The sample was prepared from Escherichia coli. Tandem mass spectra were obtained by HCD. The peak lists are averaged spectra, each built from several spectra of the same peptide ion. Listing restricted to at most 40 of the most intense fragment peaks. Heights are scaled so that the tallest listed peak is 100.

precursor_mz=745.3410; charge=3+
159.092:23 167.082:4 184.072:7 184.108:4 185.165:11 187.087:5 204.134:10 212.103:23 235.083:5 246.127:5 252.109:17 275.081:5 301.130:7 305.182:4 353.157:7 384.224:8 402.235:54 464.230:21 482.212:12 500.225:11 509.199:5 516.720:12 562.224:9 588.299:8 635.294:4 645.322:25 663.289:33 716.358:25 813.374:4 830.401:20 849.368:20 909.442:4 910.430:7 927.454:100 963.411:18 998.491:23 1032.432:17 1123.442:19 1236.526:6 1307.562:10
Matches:
#1 NHTFYWNC[Carbamidomethyl]LAPNAGGEPTGK, near certain
Modifications: carbamidomethylation on C8
Monoisotopic mass: 2233.0011 Da
Intensity explained: 89%
Backbone bonds with an ion: 16 of 19
Protein: Superoxide dismutase [Fe] (sodB, P0AGD3)
Organism: Escherichia coli
Residues whose order the peaks leave open: N1-H2, G15-E16, G19-K20
Interpreted peaks: 159.092 = W immonium, 184.108 = int(PN-CO), 204.134 = y2, 212.103 = int(PN), 235.083 = b2-NH3, 252.109 = b2, 275.081 = int(NC[Carbamidomethyl]), 301.130 = int(WN), 305.182 = y3, 353.157 = b3, 384.224 = y4-H2O, 402.235 = y4, 464.230 = y10^2, 482.212 = b7^2, 500.225 = b4, 562.224 = b8^2, 588.299 = y6, 635.294 = a5, 645.322 = y7, 663.289 = b5, 716.358 = y8, 813.374 = y9-NH3, 830.401 = y9, 849.368 = b6, 909.442 = y10-H2O, 910.430 = y10-NH3, 927.454 = y10, 963.411 = b7, 998.491 = y11, 1123.442 = b8, 1236.526 = b9, 1307.562 = b10